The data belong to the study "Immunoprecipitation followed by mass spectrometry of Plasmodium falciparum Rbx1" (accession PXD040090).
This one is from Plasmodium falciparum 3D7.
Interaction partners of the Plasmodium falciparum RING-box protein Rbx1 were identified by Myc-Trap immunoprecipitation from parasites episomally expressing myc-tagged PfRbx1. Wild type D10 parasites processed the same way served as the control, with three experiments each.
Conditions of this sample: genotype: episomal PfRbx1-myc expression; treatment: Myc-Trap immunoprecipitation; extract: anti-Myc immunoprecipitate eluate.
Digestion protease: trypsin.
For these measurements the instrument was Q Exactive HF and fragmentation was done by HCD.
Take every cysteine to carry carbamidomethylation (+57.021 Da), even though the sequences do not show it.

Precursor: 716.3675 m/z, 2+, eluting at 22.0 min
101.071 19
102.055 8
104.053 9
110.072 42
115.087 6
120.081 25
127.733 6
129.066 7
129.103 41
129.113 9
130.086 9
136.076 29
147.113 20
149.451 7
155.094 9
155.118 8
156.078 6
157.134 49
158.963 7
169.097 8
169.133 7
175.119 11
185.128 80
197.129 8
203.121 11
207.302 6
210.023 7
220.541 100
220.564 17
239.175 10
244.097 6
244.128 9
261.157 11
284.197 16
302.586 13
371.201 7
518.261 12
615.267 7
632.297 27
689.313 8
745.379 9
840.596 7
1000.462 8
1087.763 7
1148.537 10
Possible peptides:
  ALVMGNTINEQNK: 99%
Modifications: none | Molecular formula: C59H102N18O21S | Monoisotopic mass: 1430.7188 Da | Precursor mass error: +1.2 ppm | Intensity explained: 48%
Peaks accounted for: 147.113 is y1 | 261.157 is y2 | 518.261 is y4 | 632.297 is y5 | 745.379 is y6 | 1148.537 is y10 | 185.128 is b2 | 284.197 is b3 | 129.103 is y1-H2O | 130.086 is y1-NH3 | 244.128 is y2-NH3 | 371.201 is y3-H2O | 615.267 is y5-NH3 | 1000.462 is y9-NH3 | 157.134 is a2 | 101.071 is immonium Q | 102.055 is immonium E | 104.053 is immonium M